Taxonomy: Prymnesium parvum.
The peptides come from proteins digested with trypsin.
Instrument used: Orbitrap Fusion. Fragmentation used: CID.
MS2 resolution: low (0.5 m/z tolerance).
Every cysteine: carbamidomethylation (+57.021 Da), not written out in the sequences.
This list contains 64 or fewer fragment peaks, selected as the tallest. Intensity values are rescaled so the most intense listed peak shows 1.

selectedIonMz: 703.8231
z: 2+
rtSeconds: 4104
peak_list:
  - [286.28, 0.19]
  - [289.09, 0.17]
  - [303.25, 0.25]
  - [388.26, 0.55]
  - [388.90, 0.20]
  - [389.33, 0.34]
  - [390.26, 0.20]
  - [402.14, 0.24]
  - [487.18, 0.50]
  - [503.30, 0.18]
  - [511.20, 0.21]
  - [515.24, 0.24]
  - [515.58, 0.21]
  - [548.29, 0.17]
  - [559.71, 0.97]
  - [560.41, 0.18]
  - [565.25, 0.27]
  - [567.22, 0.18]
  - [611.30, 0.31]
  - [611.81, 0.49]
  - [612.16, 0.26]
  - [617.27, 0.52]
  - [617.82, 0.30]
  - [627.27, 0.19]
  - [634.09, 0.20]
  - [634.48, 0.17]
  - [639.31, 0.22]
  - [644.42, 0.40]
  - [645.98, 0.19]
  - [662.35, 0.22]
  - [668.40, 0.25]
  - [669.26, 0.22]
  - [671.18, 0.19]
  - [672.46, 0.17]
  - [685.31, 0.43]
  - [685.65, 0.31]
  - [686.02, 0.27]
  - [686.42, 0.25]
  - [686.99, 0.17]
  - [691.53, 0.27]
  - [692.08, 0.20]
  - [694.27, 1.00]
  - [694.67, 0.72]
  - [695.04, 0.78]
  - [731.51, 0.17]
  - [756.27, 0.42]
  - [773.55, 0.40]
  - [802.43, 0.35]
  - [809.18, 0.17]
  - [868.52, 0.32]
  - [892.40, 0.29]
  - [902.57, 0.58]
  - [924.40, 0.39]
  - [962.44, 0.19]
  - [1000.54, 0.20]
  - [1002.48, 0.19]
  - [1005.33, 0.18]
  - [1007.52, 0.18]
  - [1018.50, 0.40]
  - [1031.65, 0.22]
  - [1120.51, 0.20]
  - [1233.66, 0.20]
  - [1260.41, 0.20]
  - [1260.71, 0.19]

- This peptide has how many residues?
  Its length is 11 residues.

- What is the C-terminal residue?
  K = lysine.

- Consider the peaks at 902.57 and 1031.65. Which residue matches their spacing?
  The difference is 129.08, which corresponds to glutamate (E), residue mass 129.04.

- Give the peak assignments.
  303.25 -> y2 | 402.14 -> y3 | 515.24 -> y4 | 644.42 -> y5 | 773.55 -> y6 | 902.57 -> y7 | 1031.65 -> y8 | 559.71 -> y9++ | 1233.66 -> y10 | 289.09 -> b2 | 634.09 -> b5 | 892.40 -> b7 | 1005.33 -> b8 | 1260.41 -> b10 | 286.28 -> y2-NH3 | 487.18 -> b4-H2O | 694.67 -> prec-H2O++

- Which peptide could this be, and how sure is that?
  * (ac)-MDSEEEELVRK - high

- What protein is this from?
  3-hydroxy-3-methylglutaryl coenzyme A reductase (AB1Y20_021027, A0AB34JIG5), residues 1 to 11.

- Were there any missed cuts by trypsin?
  Cleavage was missed after R10, for a total of 1.

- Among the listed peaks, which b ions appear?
  b2, b5, b7, b8 and b10.

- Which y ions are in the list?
  y2, y3, y4, y5, y6, y7, y8, y9 and y10.